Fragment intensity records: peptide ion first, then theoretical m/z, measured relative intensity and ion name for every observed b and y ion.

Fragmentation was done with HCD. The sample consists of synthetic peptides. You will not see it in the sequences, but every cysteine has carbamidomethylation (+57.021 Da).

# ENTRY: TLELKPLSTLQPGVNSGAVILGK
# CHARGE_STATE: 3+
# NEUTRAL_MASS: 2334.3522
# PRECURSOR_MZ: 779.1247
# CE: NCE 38
idx, peak_mz, abundance, Ion
1, 147.113, 25, y1
2, 159.113, 3, y3++
3, 204.134, 60, y2
4, 215.139, 100, b2
5, 317.218, 55, y3
6, 344.182, 77, b3
7, 430.302, 27, y4
8, 457.266, 27, b4
9, 492.292, 4, b9++
10, 529.371, 10, y5
11, 556.327, 30, y12++
12, 585.361, 11, b5
13, 600.408, 5, y6
14, 657.429, 20, y7
15, 744.461, 18, y8
16, 858.504, 32, y9
17, 882.529, 18, b8
18, 957.573, 8, y10
19, 983.577, 24, b9
20, 1014.594, 18, y11
21, 1096.661, 6, b10
22, 1111.647, 68, y12
23, 1224.720, 6, b11

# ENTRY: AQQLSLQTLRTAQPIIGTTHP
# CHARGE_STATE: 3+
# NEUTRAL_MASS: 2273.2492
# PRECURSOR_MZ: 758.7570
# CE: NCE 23
idx, peak_mz, abundance, Ion
1, 116.071, 3, y1
2, 200.103, 62, b2
3, 253.130, 6, y2
4, 328.162, 44, b3
5, 354.177, 4, y3
6, 418.237, 27, y8++
7, 441.246, 17, b4
8, 512.246, 12, y5
9, 528.278, 7, b5
10, 570.330, 3, b10++
11, 620.854, 10, b11++
12, 625.330, 12, y6
13, 641.362, 6, b6
14, 646.359, 11, y12++
15, 656.373, 9, b12++
16, 702.902, 8, y13++
17, 720.402, 37, b13++
18, 738.414, 10, y7
19, 753.425, 40, y14++
20, 768.928, 3, b14++
21, 769.420, 5, b7
22, 817.455, 29, y15++
23, 825.470, 2, b15++
24, 835.467, 69, y8
25, 870.468, 3, b8
26, 873.997, 32, y16++
27, 882.012, 2, b16++
28, 910.523, 4, b17++
29, 917.513, 97, y17++
30, 963.526, 10, y9
31, 974.055, 68, y18++
32, 983.552, 2, b9
33, 1034.563, 4, y10
34, 1038.084, 100, y19++
35, 1135.611, 5, y11
36, 1240.701, 5, b11
37, 1311.738, 7, b12
38, 1439.797, 12, b13

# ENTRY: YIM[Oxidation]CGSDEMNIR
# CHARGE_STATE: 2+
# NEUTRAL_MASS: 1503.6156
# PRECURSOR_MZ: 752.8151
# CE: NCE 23
idx, peak_mz, abundance, Ion
1, 175.119, 8, y1
2, 277.155, 14, b2
3, 288.203, 3, y2
4, 402.246, 7, y3
5, 424.190, 28, b3
6, 533.286, 8, y4
7, 541.224, 1, y9++
8, 584.221, 4, b4
9, 614.741, 100, y10++
10, 641.242, 3, b5
11, 662.329, 6, y5
12, 671.283, 10, y11++
13, 728.274, 2, b6
14, 777.356, 8, y6
15, 843.301, 3, b7
16, 864.388, 11, y7
17, 921.409, 25, y8
18, 972.344, 3, b8
19, 1081.440, 45, y9
20, 1103.384, 1, b9
21, 1217.427, 1, b10
22, 1228.475, 25, y10
23, 1330.511, 2, b11

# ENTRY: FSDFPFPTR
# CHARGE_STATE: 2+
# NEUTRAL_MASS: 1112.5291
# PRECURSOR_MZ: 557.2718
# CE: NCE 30
idx, peak_mz, abundance, Ion
1, 175.119, 2, y1
2, 235.108, 17, b2
3, 260.648, 1, y4++
4, 276.167, 1, y2
5, 309.174, 8, y5++
6, 350.135, 34, b3
7, 373.219, 12, y3
8, 382.708, 3, y6++
9, 497.203, 2, b4
10, 520.288, 8, y4
11, 594.256, 1, b5
12, 617.341, 100, y5
13, 741.324, 1, b6
14, 764.409, 23, y6
15, 879.436, 24, y7
16, 966.468, 14, y8

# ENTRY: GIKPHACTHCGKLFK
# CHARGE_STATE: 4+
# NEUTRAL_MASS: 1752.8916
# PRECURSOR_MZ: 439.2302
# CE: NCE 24
idx, peak_mz, abundance, Ion
1, 147.113, 11, y1
2, 171.113, 9, b2
3, 267.163, 22, b5++
4, 302.682, 8, b6++
5, 376.710, 19, y6++
6, 407.265, 8, y3
7, 407.867, 12, y10+++
8, 449.885, 16, b12+++
9, 485.904, 44, y12+++
10, 495.763, 8, y8++
11, 501.751, 23, b9++
12, 528.603, 100, y13+++
13, 533.319, 8, b5
14, 536.603, 10, b14+++
15, 592.382, 16, y5
16, 611.297, 34, y10++
17, 679.826, 17, y11++
18, 728.353, 16, y12++
19, 752.412, 10, y6

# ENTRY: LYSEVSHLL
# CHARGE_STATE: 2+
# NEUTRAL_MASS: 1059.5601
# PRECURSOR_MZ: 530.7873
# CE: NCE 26
idx, peak_mz, abundance, Ion
1, 132.102, 3, y1
2, 245.186, 3, y2
3, 277.155, 26, b2
4, 364.187, 4, b3
5, 382.245, 6, y3
6, 465.240, 4, b8++
7, 469.277, 10, y4
8, 474.245, 5, y8++
9, 493.229, 2, b4
10, 568.345, 9, y5
11, 592.298, 1, b5
12, 697.388, 8, y6
13, 784.420, 100, y7
14, 816.389, 4, b7
15, 929.473, 4, b8
16, 947.483, 20, y8

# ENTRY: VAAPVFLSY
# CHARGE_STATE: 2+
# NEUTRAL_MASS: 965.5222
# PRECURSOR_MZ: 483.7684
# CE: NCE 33
idx, peak_mz, abundance, Ion
1, 171.113, 27, b2
2, 182.081, 100, y1
3, 242.150, 12, b3
4, 269.113, 89, y2
5, 339.203, 12, b4
6, 438.271, 12, b5
7, 585.340, 22, b6
8, 725.387, 5, y6